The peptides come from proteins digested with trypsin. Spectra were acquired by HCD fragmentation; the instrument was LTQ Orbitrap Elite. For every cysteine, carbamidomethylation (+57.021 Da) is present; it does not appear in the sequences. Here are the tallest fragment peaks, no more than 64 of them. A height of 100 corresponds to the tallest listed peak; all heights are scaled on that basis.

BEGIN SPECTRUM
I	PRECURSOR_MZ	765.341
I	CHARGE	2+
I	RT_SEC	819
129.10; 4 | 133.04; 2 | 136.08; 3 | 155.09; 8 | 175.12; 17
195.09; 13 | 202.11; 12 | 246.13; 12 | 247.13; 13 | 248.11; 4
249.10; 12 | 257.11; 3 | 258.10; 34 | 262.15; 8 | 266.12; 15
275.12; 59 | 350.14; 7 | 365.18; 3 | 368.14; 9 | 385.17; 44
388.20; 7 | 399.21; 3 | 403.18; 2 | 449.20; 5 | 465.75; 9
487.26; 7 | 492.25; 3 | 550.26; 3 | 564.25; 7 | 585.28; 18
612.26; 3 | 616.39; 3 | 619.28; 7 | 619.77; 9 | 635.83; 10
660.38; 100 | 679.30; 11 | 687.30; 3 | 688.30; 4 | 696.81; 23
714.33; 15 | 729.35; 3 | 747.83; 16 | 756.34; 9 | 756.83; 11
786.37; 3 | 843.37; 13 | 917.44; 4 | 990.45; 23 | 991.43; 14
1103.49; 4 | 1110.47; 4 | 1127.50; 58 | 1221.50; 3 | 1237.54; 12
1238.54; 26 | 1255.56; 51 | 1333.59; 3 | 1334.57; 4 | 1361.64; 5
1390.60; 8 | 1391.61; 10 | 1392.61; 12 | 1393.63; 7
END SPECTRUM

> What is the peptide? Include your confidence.
HHQHFEEWHSR
Confidence: 0.99
Other contenders: nothing close

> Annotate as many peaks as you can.
275.12 b2, 1127.50 y8, 1255.56 y9, 385.17 b3-18, 1238.54 y9-17, 696.81 y10^2, 990.45 y7, 585.28 y4, 175.12 y1, 714.33 y5, 266.12 int. HQ, 843.37 y6, 247.13 a2, 1392.61 y10, 1237.54 y9-18, 756.83 parent-17^2, 756.34 parent-18^2, 619.77 y9-17^2, 262.15 y2, 564.25 y8^2, 619.28 y9-18^2, 688.30 y10-17^2, 1110.47 y8-17, 687.30 b5, 257.11 b2-18, 399.21 y3, 403.18 b3

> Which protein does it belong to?
Paired amphipathic helix protein Sin3b (SIN3B, O75182), residues 1095 to 1105.